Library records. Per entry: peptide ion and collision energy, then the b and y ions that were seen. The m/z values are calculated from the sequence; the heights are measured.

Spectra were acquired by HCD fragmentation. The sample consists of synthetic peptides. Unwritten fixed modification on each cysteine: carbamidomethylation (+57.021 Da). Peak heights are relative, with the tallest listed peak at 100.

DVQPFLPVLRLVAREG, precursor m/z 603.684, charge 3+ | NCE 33
[215.103] 12 = b2, [343.161] 5 = b3, [555.343] 21 = y10++, [611.885] 4 = y11++, [685.419] 7 = y12++
[733.946] 100 = y13++, [797.975] 7 = y14++

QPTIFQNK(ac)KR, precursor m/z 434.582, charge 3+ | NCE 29
[175.119] 12 = y1, [237.163] 1 = y3++, [294.185] 5 = y4++, [303.214] 10 = y2, [358.214] 10 = y5++
[431.748] 100 = y6++, [473.319] 11 = y3, [488.290] 20 = y7++, [538.814] 30 = y8++, [564.314] 1 = b9++
[587.362] 36 = y4, [715.421] 16 = y5, [862.489] 20 = y6

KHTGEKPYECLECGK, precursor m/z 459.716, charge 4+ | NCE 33
[147.113] 25 = y1, [182.586] 2 = y3++, [184.108] 2 = b3++, [204.134] 52 = y2, [266.161] 23 = b2
[303.649] 3 = y5++, [341.188] 3 = b6++, [357.514] 5 = b9+++, [364.165] 100 = y3, [367.209] 7 = b3
[383.665] 2 = y6++, [389.714] 2 = b7++, [410.857] 5 = b10+++, [428.530] 2 = y10+++, [471.246] 13 = b8++
[493.208] 100 = y4, [535.767] 38 = b9++, [553.273] 20 = b5, [563.917] 2 = b14+++, [606.292] 48 = y5
[615.782] 31 = b10++, [672.324] 7 = b11++, [681.368] 8 = b6, [766.322] 16 = y6, [895.365] 1 = y7
[941.484] 2 = b8, [1155.481] 2 = y9

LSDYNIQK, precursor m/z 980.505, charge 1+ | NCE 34
[147.113] 13 = y1, [201.123] 13 = b2, [275.171] 41 = y2, [316.150] 59 = b3, [388.255] 46 = y3
[479.214] 12 = b4, [502.298] 35 = y4, [593.257] 100 = b5, [665.362] 41 = y5, [706.341] 52 = b6
[780.389] 13 = y6, [867.421] 15 = y7

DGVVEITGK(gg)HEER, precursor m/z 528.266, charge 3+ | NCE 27
[173.056] 5 = b2, [175.119] 2 = y1, [272.124] 19 = b3, [304.162] 3 = y2, [371.193] 2 = b4
[433.204] 2 = y3, [435.215] 4 = y6++, [485.739] 14 = y7++, [542.281] 24 = y8++, [570.263] 4 = y4
[606.802] 46 = y9++, [656.336] 100 = y10++, [705.870] 5 = y11++, [734.381] 1 = y12++, [869.422] 5 = y6
[970.470] 6 = y7, [1083.554] 2 = y8

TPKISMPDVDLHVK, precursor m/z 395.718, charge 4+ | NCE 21
[147.113] 3 = y1, [246.181] 3 = y2, [248.666] 9 = y4++, [264.163] 1 = b5++, [306.179] 2 = y5++
[308.171] 42 = y8+++, [329.683] 3 = b6++, [355.713] 3 = y6++, [383.240] 3 = y3, [413.227] 4 = y7++
[440.287] 1 = b4, [461.753] 100 = y8++, [493.606] 5 = y13+++, [496.324] 4 = y4, [527.319] 18 = b5
[611.351] 8 = y5, [658.359] 11 = b6, [710.420] 9 = y6, [825.446] 10 = y7

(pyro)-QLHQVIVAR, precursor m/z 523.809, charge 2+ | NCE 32
[175.119] 18 = y1, [246.156] 15 = y2, [345.224] 30 = y3, [362.182] 71 = b3, [411.751] 75 = y7++
[458.309] 58 = y4, [468.293] 2 = y8++, [490.241] 54 = b4, [557.377] 80 = y5, [589.309] 32 = b5
[685.436] 100 = y6, [702.393] 15 = b6, [801.462] 5 = b7, [822.494] 3 = y7, [872.499] 1 = b8

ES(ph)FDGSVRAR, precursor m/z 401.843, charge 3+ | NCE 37
[175.119] 18 = y1, [201.632] 1 = y3++, [246.156] 10 = y2, [251.166] 3 = y4++, [294.682] 5 = y5++
[323.193] 100 = y6++, [380.707] 51 = y7++, [402.257] 3 = y3, [454.241] 6 = y8++, [645.379] 1 = y6

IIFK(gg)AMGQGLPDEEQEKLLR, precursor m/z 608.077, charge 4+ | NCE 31
[175.119] 7 = y1, [227.175] 16 = b2, [288.203] 3 = y2, [401.287] 4 = y3, [419.554] 10 = y10+++
[458.267] 2 = y7++, [522.788] 11 = y8++, [529.382] 7 = y4, [580.301] 9 = y9++, [628.828] 100 = y10++
[658.425] 5 = y5, [685.370] 5 = y11++, [686.021] 4 = y17+++, [713.880] 10 = y12++, [735.044] 15 = y18+++
[777.910] 2 = y13++, [786.483] 8 = y6, [806.420] 12 = y14++, [818.459] 2 = b6, [871.941] 6 = y15++
[907.459] 18 = y16++, [915.526] 8 = y7, [1028.528] 3 = y17++, [1044.568] 7 = y8, [1060.561] 5 = b9
[1159.595] 8 = y9, [1256.648] 34 = y10, [1426.754] 2 = y12

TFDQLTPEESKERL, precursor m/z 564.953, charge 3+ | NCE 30
[132.102] 9 = y1, [249.123] 39 = b2, [288.203] 5 = y2, [316.690] 5 = y5++, [364.150] 14 = b3
[417.246] 6 = y3, [445.733] 2 = y7++, [492.209] 6 = b4, [494.259] 100 = y8++, [544.783] 57 = y9++
[601.325] 26 = y10++, [605.293] 5 = b5, [632.373] 16 = y5, [665.354] 17 = y11++, [722.868] 77 = y12++
[761.415] 12 = y6, [796.402] 7 = y13++, [890.458] 7 = y7, [987.511] 96 = y8, [1088.558] 23 = y9
[1201.642] 8 = y10

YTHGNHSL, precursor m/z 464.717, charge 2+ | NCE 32
[110.071] 72 = imm H, [132.102] 31 = y1, [219.134] 57 = y2, [265.118] 29 = b2, [332.662] 100 = y6++
[355.654] 33 = b6++, [356.193] 14 = y3, [383.186] 36 = y7++, [399.170] 34 = b7++, [527.257] 50 = y5
[664.316] 70 = y6, [765.364] 22 = y7

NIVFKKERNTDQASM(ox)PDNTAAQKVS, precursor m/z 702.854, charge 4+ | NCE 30
[106.050] 7 = y1, [205.118] 11 = y2, [228.134] 40 = b2, [302.177] 3 = y6++, [327.203] 20 = b3
[333.213] 23 = y3, [352.701] 5 = y7++, [461.272] 14 = y4, [474.271] 4 = b4, [515.762] 29 = y10++
[532.309] 45 = y5, [544.622] 8 = b14+++, [593.633] 4 = b15+++, [603.346] 44 = y6, [664.327] 5 = b17+++
[673.365] 18 = b11++, [702.341] 10 = b18+++, [704.394] 18 = y7, [736.023] 26 = b19+++, [736.350] 35 = y20+++
[737.394] 18 = b12++, [772.913] 32 = b13++, [816.429] 46 = b14++, [818.437] 22 = y8, [889.946] 100 = b15++
[901.789] 5 = b24+++, [933.464] 5 = y9, [995.986] 17 = b17++, [1030.516] 27 = y10, [1053.008] 6 = b18++
[1104.021] 6 = y20++

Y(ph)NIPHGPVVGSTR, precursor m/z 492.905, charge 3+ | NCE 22
[260.148] 8 = y5++, [358.080] 43 = b2, [358.208] 1 = y7++, [363.199] 4 = y3, [420.220] 46 = y4
[430.179] 1 = b7++, [455.249] 18 = y9++, [471.164] 15 = b3, [479.713] 6 = b8++, [503.775] 100 = y10++
[519.289] 26 = y5, [529.247] 3 = b9++, [560.317] 38 = y11++, [617.339] 7 = y12++, [618.357] 5 = y6
[715.410] 3 = y7, [762.297] 3 = b6, [772.431] 7 = y8, [958.418] 15 = b8